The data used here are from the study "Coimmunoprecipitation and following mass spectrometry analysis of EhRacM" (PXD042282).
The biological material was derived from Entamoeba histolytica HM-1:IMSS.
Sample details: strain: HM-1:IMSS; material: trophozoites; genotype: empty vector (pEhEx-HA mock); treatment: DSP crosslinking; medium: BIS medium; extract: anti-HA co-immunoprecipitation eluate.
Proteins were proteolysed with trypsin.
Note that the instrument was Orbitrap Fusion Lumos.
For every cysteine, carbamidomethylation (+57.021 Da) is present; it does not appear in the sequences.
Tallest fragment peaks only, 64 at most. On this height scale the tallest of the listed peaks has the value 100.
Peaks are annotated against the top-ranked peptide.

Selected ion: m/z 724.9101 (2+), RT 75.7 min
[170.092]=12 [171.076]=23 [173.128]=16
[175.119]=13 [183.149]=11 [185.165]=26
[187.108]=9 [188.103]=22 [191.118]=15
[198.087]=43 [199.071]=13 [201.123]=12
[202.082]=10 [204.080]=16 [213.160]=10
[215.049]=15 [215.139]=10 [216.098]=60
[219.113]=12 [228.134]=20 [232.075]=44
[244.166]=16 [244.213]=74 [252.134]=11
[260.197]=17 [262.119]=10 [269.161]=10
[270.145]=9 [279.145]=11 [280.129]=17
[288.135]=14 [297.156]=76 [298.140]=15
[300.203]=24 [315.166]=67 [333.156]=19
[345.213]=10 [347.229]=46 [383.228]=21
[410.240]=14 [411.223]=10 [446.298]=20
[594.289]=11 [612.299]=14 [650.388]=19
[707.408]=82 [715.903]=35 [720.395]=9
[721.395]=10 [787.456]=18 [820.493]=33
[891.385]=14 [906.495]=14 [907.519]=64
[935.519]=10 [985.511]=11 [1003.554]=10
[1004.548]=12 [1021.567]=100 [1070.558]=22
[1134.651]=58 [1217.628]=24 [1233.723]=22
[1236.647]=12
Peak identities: 1021.567 is y10; 707.408 is y7; 297.156 is b3-H2O; 315.166 is b3; 907.519 is y9; 216.098 is b2; 1134.651 is y11; 347.229 is y3; 198.087 is b2-H2O; 715.903 is prec-H2O++; 820.493 is y8; 185.165 is internal-VI-CO; 188.103 is a2; 1233.723 is y12; 446.298 is y4; 228.134 is internal-IN; 650.388 is y6; 260.197 is y2; 173.128 is internal-SL-CO; 298.140 is b3-NH3; 410.240 is b4-H2O; 612.299 is b6-NH3; 199.071 is b2-NH3; 201.123 is internal-SL; 1004.548 is y10-NH3; 985.511 is b10-H2O; 213.160 is internal-VI; 1003.554 is y10-H2O; 202.082 is internal-NS; 411.223 is b4-NH3; 262.119 is internal-GGF; 187.108 is internal-SV
Proposed sequence: QSVINSLGGFVSLK
Posterior probability: 99%
PTMs: none | Formula: C65H109N17O20 | Theoretical neutral mass: 1447.8035 Da | Explained intensity: 64% | Backbone bonds with an ion: 10 of 13 | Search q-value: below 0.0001 | From protein: VWFA domain-containing protein (EHI_081290, C4M5B4) | Location: 381-394 | Measured neutral mass: 1447.806 Da